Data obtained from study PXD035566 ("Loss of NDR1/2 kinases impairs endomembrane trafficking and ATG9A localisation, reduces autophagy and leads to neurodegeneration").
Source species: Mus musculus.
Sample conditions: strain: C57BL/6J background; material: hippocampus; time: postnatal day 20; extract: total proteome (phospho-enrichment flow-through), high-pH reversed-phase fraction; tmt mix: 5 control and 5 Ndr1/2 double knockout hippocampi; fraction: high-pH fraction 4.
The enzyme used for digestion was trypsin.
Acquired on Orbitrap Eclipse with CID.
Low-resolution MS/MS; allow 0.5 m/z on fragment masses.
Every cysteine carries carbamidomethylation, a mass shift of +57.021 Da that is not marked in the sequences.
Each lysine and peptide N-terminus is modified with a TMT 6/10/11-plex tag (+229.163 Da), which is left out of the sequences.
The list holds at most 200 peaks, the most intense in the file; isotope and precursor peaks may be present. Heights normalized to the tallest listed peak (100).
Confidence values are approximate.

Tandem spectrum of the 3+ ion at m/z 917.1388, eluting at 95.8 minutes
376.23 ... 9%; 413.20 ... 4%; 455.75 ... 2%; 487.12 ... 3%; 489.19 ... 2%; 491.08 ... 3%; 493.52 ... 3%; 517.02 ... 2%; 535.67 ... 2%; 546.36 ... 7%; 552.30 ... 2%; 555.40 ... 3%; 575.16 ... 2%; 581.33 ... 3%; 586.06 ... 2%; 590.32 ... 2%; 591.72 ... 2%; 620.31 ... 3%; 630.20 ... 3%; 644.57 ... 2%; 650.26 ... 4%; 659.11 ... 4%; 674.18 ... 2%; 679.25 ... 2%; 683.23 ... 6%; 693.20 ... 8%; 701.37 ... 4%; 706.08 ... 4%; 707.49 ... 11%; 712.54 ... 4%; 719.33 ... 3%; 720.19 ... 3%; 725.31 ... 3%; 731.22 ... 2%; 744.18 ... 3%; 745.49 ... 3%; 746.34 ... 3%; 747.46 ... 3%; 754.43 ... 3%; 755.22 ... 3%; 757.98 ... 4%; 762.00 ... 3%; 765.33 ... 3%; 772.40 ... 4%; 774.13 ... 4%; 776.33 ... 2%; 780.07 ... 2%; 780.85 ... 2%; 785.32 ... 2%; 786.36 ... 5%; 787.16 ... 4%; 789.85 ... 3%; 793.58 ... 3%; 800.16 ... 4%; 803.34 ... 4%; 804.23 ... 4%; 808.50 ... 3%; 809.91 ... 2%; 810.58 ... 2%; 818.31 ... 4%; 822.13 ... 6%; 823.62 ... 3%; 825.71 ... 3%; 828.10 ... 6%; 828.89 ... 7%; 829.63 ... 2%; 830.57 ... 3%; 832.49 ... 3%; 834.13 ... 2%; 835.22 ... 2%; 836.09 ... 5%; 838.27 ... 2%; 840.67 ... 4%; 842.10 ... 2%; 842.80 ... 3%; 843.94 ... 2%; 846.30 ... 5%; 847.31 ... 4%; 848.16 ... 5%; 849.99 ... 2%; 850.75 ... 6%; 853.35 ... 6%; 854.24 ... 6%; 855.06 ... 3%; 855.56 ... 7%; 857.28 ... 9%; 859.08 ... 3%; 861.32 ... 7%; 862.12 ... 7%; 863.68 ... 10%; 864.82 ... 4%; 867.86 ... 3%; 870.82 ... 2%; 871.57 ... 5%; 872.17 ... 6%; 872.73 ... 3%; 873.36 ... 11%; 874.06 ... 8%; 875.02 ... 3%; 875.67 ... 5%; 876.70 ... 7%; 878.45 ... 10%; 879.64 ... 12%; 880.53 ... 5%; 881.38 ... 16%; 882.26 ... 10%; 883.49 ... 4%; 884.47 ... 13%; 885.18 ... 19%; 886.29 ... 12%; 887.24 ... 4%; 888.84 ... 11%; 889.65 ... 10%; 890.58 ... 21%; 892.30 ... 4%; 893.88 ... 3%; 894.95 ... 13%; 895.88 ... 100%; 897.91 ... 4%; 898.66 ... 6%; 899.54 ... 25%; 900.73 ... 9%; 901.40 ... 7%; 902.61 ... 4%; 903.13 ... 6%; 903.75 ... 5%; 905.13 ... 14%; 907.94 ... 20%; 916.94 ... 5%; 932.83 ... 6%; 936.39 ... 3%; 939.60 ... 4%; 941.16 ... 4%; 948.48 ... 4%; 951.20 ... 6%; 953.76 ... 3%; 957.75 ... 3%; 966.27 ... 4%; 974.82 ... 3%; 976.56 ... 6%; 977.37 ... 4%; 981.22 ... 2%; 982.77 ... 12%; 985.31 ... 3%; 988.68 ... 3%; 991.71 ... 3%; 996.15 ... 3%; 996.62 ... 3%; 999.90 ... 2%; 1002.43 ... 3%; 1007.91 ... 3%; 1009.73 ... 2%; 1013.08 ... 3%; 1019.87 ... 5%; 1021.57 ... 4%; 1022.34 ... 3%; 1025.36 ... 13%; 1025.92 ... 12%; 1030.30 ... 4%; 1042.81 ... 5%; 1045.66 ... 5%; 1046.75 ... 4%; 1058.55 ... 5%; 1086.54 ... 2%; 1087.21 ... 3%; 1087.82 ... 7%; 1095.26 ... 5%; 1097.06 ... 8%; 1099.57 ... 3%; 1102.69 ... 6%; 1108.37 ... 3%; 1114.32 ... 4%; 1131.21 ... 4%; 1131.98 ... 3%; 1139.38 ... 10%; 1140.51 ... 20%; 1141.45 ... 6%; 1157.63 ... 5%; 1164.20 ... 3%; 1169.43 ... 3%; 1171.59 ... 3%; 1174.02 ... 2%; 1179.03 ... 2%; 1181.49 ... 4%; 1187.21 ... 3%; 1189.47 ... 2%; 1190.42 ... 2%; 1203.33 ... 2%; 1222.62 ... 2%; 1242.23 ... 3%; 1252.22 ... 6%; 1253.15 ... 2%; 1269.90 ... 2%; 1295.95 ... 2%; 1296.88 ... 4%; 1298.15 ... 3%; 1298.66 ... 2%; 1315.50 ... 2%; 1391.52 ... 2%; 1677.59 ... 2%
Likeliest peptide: TGVGYPQLSAVM[Oxidation]ECADAAHGLK (0.90)
PTMs: oxidation on M12; Molecular formula: C113[13C]8H195N29[15N]2O37S2; Calculated mass: 2748.3981 Da; Share of listed intensity explained: 4%; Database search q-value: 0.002; Protein: GMP reductase 2 (Gmpr2, Q99L27); Residues: 192-213; Species: Mus musculus; Observed mass: 2748.395 Da
Fragment ions: 376.23 [y1] | 546.36 [y3] | 707.49 [b5] | 1045.66 [b8] | 1046.75 [b8 isotope] | 1171.59 [y9]